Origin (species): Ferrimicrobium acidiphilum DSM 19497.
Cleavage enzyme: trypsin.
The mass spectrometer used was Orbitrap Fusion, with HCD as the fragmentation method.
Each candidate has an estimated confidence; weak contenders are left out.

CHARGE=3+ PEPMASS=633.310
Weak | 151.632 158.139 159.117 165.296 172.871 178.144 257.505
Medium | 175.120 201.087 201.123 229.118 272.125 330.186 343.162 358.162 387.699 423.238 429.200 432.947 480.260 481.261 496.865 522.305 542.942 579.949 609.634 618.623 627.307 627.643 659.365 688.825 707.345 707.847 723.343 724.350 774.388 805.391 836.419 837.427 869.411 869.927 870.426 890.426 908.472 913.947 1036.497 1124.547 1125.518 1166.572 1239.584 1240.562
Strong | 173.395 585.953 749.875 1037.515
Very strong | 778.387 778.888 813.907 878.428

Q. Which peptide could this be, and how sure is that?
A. AAEAGPNRIEDDHVFTR (very strong)

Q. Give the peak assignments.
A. 813.907 (y14^2+), 778.888 (y13^2+ isotope), 778.387 (y13^2+), 878.428 (y15^2+), 749.875 (y12^2+), 585.953 (y15^3+), 609.634 (y16^3+), 627.643 (precursor-17^3+), 913.947 (y16^2+), 272.125 (b3), 659.365 (y5), 423.238 (y3), 542.942 (y14^3+), 387.699 (y6^2+), 522.305 (y4), 330.186 (y5^2+), 201.087 (AE internal), 343.162 (b4), 774.388 (y6), 627.307 (precursor-18^3+), 805.391 (y14-17^2+), 1124.547 (b11), 175.120 (y1), 358.162 (IED internal)